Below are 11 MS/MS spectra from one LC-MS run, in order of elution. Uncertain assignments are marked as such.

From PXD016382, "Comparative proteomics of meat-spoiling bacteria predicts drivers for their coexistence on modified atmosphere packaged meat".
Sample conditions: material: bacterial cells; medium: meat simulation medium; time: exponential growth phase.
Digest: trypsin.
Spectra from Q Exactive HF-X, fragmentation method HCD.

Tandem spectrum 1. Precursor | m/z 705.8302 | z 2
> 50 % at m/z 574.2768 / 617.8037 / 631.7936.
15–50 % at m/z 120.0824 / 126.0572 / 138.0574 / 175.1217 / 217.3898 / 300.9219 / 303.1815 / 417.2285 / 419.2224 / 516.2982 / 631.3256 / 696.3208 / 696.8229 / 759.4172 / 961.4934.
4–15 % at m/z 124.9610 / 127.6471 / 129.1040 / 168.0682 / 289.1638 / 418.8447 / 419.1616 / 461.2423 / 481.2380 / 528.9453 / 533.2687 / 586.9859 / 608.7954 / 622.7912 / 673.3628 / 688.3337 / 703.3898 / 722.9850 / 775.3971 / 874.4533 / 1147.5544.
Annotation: nothing assigned
Possible peptides: none found

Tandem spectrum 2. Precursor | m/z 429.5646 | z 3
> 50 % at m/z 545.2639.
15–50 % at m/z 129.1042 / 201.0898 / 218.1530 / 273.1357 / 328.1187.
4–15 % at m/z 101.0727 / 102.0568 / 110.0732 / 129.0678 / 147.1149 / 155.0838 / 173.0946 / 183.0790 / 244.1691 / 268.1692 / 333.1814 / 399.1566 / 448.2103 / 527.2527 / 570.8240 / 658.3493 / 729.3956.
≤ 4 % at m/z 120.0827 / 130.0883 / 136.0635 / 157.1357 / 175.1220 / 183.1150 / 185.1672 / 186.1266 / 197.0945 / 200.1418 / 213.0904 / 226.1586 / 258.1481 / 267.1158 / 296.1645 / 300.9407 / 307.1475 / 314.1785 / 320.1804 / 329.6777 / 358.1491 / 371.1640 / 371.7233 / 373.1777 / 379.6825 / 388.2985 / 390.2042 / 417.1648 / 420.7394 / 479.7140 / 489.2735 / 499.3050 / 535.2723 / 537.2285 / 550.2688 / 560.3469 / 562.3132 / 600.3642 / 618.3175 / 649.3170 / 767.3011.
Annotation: nothing assigned
Possible peptides: none found

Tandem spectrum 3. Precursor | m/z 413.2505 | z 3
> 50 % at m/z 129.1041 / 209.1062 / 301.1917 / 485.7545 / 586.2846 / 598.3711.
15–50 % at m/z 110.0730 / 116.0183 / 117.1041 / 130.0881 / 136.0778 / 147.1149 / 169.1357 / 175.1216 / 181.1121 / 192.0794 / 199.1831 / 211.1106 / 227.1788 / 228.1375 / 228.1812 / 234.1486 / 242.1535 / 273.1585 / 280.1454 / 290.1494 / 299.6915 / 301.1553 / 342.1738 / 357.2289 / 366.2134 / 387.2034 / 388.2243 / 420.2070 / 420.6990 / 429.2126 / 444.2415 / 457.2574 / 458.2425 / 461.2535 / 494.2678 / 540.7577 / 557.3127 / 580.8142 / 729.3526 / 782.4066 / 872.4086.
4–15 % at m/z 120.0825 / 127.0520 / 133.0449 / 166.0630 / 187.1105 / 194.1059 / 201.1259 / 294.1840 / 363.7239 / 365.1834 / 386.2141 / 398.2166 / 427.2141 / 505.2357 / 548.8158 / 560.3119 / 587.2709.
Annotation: nothing assigned
Possible peptides: unassigned

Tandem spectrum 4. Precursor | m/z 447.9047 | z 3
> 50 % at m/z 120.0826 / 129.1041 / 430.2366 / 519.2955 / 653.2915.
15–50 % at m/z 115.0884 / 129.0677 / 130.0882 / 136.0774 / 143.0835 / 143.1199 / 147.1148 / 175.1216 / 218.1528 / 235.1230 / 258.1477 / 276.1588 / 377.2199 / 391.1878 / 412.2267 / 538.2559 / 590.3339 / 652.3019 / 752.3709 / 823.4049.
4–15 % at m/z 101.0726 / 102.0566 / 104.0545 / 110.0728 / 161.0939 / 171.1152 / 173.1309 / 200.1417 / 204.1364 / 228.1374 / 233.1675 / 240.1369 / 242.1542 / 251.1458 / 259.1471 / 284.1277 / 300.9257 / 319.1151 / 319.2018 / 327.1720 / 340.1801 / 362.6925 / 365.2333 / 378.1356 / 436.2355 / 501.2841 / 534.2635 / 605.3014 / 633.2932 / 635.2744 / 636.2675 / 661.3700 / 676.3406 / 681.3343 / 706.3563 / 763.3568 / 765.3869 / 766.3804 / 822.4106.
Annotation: 175.12 y1, 377.22 y3, 519.30 y5, 590.33 y6, 661.37 y7, 534.26 b4, 681.33 b5, 752.37 b6, 823.40 b7, 501.28 y5-18, 251.15 y5-18(2+), 259.15 b2-17, 102.06 E immonium, 120.08 F immonium
Possible peptides:
1) FKEEFAAAATTR (firm, 99%)
Bond coverage: 6 of 11
Further peaks fit a co-eluting peptide: AGINFDEK, 2+, precursor 447.23. Ions: 129.07 b2, 147.11 y1, 242.15 b3, 276.16 y2, 391.19 y3, 538.26 y4, 652.30 y5, 765.39 y6, 822.41 y7

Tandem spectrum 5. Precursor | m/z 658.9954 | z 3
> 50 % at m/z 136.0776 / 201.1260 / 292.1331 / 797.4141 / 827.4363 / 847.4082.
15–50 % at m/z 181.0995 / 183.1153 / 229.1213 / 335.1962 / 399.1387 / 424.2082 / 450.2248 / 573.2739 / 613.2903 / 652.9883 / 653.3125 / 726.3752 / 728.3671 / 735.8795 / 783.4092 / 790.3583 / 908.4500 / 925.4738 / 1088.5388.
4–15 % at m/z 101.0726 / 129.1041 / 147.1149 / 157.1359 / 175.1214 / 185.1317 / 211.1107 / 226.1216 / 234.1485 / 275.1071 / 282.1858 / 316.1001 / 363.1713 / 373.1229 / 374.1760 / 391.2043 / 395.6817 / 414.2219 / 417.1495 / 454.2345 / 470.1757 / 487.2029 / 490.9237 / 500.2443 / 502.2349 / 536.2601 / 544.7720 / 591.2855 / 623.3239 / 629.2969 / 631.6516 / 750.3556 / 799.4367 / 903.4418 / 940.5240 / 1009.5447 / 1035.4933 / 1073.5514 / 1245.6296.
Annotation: 175.12 y1, 226.12 y3(2+), 790.36 y6, 395.68 y6(2+), 903.44 y7, 1073.55 y9, 1245.63 y11, 623.32 y11(2+), 735.88 y13(2+), 316.10 b3-17, 417.15 b4-17, 487.20 b5-18, 101.07 a1, 652.99 prec-18(3+), 653.31 prec-17(3+)
Possible peptides:
1) QGM[Oxidation]TAPQTAGIIHSDFER (good, 90%)
Bond coverage: 7 of 17
Further peaks fit a co-eluting peptide: EVYQALYDTSK, 2+, precursor 658.83. Ions: 147.11 y1, 229.12 b2, 234.15 y2, 335.20 y3, 450.22 y4, 591.29 b5, 613.29 y5, 726.38 y6, 797.41 y7, 925.47 y8, 1088.54 y9

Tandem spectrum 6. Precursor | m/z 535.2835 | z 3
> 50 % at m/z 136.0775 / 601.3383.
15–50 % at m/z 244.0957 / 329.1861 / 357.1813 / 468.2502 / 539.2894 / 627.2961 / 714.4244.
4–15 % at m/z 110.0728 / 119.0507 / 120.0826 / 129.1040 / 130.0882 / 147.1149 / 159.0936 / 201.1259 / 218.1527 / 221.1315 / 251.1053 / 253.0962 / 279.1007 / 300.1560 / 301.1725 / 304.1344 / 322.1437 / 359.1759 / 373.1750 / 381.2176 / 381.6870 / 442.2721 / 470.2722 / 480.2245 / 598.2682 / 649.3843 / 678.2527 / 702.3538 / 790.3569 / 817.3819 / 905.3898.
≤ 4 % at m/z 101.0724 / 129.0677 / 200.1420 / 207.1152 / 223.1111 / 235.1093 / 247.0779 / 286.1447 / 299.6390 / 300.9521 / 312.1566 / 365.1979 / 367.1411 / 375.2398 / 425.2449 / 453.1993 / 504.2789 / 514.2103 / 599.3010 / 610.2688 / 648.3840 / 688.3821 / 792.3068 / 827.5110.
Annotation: 147.11 y1, 129.10 y1-18, 130.09 y1-17, 221.13 a2, 110.07 H immonium, 120.08 F immonium
Possible peptides:
1) TFDMLASPDKLTHK (speculative, 30%)

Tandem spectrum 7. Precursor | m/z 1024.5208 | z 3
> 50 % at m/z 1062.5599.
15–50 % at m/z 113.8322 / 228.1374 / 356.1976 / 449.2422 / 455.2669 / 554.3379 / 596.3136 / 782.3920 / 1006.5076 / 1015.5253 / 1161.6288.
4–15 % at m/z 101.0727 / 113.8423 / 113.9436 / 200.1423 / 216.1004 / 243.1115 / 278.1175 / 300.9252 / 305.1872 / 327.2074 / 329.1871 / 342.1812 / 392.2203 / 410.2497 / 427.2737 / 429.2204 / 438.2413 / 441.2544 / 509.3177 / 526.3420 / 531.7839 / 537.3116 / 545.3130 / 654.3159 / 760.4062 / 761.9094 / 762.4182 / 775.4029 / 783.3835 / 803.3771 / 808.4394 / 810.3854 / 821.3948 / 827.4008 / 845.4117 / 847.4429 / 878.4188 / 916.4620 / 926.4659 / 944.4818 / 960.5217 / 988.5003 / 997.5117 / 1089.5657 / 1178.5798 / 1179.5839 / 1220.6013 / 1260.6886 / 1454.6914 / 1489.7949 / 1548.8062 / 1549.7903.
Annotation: nothing assigned
Possible peptides: unidentified

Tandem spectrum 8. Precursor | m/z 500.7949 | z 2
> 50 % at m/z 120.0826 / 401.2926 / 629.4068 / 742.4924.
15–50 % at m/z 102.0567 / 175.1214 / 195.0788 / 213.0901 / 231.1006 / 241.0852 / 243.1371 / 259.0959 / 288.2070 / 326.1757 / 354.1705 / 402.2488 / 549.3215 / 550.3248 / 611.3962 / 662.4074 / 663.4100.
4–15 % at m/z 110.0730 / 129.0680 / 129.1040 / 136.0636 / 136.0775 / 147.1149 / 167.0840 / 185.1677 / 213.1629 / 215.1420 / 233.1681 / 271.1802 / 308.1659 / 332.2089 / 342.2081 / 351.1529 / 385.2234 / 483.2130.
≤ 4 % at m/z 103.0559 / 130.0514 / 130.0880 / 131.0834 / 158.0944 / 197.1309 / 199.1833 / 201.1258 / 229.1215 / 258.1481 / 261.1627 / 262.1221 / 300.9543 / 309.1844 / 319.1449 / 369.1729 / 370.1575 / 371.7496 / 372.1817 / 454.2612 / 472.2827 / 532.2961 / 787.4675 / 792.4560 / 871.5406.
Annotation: 175.12 y1, 288.21 y2, 401.29 y3, 629.41 y5, 742.49 y6, 371.75 y6(2+), 871.54 y7, 259.10 b2, 372.18 b3, 158.09 y1-17, 271.18 y2-17, 611.40 y5-18, 241.09 b2-18, 354.17 b3-18, 483.21 b4-18, 102.06 a1, 231.10 a2, 185.17 int. VI-28, 201.13 int. EV-28, 213.16 int. VI, 215.14 int. EI-28, 229.12 int. EV, 243.14 int. EI, 342.21 int. IEV
Possible peptides:
1) EEIEVILR (good, 90%)
Bond coverage: 6 of 7

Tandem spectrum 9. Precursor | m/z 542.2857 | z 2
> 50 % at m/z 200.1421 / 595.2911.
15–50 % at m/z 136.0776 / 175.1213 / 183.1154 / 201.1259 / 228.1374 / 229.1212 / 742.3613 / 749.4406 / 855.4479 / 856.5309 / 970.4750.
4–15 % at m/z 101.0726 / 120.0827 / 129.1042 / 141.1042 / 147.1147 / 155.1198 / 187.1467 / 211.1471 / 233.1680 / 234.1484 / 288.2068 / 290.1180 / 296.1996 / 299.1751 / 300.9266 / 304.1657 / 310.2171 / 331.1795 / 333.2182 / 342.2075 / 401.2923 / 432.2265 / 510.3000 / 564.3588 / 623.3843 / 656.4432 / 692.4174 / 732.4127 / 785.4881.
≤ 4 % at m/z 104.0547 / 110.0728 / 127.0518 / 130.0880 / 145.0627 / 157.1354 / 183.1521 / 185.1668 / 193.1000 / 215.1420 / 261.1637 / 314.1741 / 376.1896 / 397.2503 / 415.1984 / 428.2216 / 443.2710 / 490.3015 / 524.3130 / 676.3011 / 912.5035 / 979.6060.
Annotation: 175.12 y1, 304.17 y2, 432.23 y3, 595.29 y4, 742.36 y5, 855.45 y6, 970.48 y7, 229.12 b2, 342.21 b3, 415.20 y3-17, 201.13 a2, 376.19 int. DLF, 101.07 Q immonium, 120.08 F immonium, 136.08 Y immonium
Possible peptides:
1) LDLFYQER (firm, 99%)
Bond coverage: 7 of 7
Further peaks fit a co-eluting peptide: NIAEIPLVSK, 2+, precursor 542.33. Ions: 147.11 y1, 228.14 b2, 234.15 y2, 299.18 b3, 333.22 y3, 428.22 b4, 656.44 y6, 785.49 y7, 856.53 y8

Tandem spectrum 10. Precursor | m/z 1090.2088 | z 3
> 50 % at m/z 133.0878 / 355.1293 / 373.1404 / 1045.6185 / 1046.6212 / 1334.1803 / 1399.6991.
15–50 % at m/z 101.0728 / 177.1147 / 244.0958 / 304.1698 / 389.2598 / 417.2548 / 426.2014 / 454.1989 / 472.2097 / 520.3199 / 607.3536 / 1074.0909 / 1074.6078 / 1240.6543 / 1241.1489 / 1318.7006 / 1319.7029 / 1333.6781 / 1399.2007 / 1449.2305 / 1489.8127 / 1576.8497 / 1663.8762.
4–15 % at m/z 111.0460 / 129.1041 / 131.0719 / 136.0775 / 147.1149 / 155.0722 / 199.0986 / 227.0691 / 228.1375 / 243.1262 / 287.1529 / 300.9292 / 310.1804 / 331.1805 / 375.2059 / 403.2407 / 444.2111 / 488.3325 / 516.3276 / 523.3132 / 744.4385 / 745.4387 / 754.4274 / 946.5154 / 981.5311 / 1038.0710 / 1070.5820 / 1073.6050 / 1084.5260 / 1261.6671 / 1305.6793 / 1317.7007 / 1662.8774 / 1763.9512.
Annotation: 147.11 y1, 310.18 y2, 520.32 y4, 607.35 y5, 754.43 y6, 981.53 y17(2+), 1038.07 y18(2+), 1240.65 y22(2+), 1333.68 y24(2+), 1399.20 y25(2+), 373.14 b3, 472.21 b4, 129.10 y1-18, 227.07 b2-18, 355.13 b3-18, 454.20 b4-18, 1084.53 prec-17(3+), 244.10 int. GEG, 101.07 Q immonium, 136.08 Y immonium, 1241.15 y22(2+) M+1, 1334.18 y24(2+) M+1, 1399.70 y25(2+) M+1
Possible peptides:
1) EDQVMGEGNYALAGHNMIDKDLLFSPLYK (good, 90%)
Bond coverage: 11 of 28
Further peaks fit a co-eluting peptide: FGVIVSSGIGGMNTIQEQVIK, 2+, precursor 1089.10. Ions: 304.17 b3, 417.25 b4, 516.33 b5, 744.44 y6, 1317.70 y12

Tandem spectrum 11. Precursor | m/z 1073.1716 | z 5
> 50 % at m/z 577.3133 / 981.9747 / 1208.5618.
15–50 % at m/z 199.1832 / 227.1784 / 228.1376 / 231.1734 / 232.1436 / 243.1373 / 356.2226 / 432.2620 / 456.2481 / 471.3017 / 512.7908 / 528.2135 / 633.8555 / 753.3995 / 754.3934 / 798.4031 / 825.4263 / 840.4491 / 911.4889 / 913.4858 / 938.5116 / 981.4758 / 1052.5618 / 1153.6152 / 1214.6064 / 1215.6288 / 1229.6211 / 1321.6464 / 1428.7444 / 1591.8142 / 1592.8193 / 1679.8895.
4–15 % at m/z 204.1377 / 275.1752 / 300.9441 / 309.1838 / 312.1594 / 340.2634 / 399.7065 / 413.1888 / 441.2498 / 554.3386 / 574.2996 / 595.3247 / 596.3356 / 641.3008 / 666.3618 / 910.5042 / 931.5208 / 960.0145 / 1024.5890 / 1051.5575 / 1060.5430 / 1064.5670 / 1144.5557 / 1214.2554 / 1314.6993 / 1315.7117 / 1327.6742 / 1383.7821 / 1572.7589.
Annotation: nothing assigned
Possible peptides: unassigned